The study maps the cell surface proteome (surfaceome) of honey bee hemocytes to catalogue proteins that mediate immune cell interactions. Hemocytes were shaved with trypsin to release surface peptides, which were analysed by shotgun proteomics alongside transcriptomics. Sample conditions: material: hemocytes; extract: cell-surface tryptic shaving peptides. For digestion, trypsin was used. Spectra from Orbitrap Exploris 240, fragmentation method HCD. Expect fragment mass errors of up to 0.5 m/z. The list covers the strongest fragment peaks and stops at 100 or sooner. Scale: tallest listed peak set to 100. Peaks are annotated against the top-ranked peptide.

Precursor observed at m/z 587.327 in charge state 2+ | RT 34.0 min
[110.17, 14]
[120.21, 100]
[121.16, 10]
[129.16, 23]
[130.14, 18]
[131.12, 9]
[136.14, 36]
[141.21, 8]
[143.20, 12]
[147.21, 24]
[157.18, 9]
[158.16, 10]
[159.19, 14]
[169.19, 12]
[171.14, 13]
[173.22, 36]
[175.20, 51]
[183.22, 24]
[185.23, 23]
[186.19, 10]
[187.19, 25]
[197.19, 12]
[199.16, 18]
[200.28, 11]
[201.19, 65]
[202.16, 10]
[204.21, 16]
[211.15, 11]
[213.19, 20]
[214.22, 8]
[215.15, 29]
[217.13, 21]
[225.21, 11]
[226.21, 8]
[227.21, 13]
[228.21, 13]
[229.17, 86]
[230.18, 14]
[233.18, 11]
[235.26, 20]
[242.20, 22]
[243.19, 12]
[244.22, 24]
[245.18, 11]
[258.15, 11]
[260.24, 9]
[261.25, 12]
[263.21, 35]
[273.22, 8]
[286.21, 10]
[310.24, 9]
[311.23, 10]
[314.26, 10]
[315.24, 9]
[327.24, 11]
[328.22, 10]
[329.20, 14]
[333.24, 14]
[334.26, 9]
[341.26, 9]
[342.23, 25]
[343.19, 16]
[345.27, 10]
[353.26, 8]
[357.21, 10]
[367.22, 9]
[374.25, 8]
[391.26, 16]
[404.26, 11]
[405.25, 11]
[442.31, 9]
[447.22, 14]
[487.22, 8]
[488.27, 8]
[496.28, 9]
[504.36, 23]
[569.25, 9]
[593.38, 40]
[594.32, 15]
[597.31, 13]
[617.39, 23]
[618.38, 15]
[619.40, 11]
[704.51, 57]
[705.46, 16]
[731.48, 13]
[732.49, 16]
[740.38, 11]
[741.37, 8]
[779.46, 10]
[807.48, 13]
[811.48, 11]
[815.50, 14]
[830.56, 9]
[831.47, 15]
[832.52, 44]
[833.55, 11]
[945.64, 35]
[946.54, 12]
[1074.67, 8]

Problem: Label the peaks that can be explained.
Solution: 175.20 (y1 +R); 391.26 (y3 +TD); 504.36 (y4 +L); 617.39 (y5 +L); 704.51 (y6 +S); 832.52 (y7 +Q); 945.64 (y8 +I); 1074.67 (y9 +E); 229.17 (b2 +VE); 342.23 (b3 +I); 157.18 (y1-H2O); 158.16 (y1-NH3); 273.22 (y2-NH3); 374.25 (y3-NH3); 815.50 (y7-NH3); 211.15 (b2-H2O); 201.19 (a2); 314.26 (a3); 442.31 (a4); 705.46 (y6 M+1); 833.55 (y7 M+1); 946.54 (y8 M+1)

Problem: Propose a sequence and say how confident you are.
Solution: VEIQSLLTDR (very high, 99%)

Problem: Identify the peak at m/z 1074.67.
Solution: The peak at m/z 1074.67 comes from y9, that is, the last 9 residues (EIQSLLTDR), charge 1+.